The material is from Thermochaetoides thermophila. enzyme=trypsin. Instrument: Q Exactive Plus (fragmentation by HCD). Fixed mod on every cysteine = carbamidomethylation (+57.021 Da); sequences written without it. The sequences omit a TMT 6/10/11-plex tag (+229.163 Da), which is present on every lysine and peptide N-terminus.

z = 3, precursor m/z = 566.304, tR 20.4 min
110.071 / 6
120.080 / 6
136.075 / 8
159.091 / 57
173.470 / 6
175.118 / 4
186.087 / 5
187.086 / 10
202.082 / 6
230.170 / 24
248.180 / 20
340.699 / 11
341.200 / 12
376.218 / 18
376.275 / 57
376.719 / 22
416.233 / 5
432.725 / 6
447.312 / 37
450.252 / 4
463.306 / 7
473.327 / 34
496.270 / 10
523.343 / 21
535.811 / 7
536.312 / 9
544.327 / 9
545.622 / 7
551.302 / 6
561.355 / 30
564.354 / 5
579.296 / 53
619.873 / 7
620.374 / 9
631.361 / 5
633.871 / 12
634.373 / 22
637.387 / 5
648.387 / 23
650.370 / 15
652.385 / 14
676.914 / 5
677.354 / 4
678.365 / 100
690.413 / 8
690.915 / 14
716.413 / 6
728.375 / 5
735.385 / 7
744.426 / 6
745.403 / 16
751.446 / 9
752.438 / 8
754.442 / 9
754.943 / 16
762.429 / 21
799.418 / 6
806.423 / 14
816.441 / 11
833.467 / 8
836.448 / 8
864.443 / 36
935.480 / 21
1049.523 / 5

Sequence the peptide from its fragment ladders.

The precursor, m/z 566.304 with charge state 3+, has neutral mass 1695.890 Da.

Take water plus a proton (19.018) as the start and read the y series from the C-terminus:
y1 376.275: +357.257 = K(+229.16)
y2 447.312: +71.037 = A
y3 561.355: +114.043 = N
y4 648.387: +87.032 = S
y5 762.429: +114.042 = N
y6 833.467: +71.038 = A
Step from the final y ion to the whole peptide (MH+): 863.43 = an unresolved gap

Here is the b series, read from the N-terminus and starting from a proton (1.007):
b2 450.252: +449.245 = a gap that may be G + Y, after taking off the terminal +229.16 (this step gives no order)
b3 579.296: +129.044 = E
b4 678.365: +99.069 = V
b5 864.443: +186.078 = W
b6 935.480: +71.037 = A
b7 1049.523: +114.043 = N

Combined: [449.245 Da]EVWANSNAK. These steps give only the mass of each gap.

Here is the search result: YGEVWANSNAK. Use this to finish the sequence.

[+229.1629]-YG accounts for the 449.245 gap (calc. 449.248).
Total: 1695.899 Da calculated, 1695.890 Da from the precursor.

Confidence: 99%
Peak identities:
136.075  immonium Y
159.091  immonium W
186.087  internal AN
202.082  internal NS
230.170  whole tag
376.275  y1
447.312  y2
450.252  b2
544.327  y3-17
551.302  a3
561.355  y3
579.296  b3
631.361  y4-17
648.387  y4
650.370  a4
678.365  b4
745.403  y5-17
762.429  y5
816.441  y6-17
833.467  y6
836.448  a5
864.443  b5
935.480  b6
1049.523  b7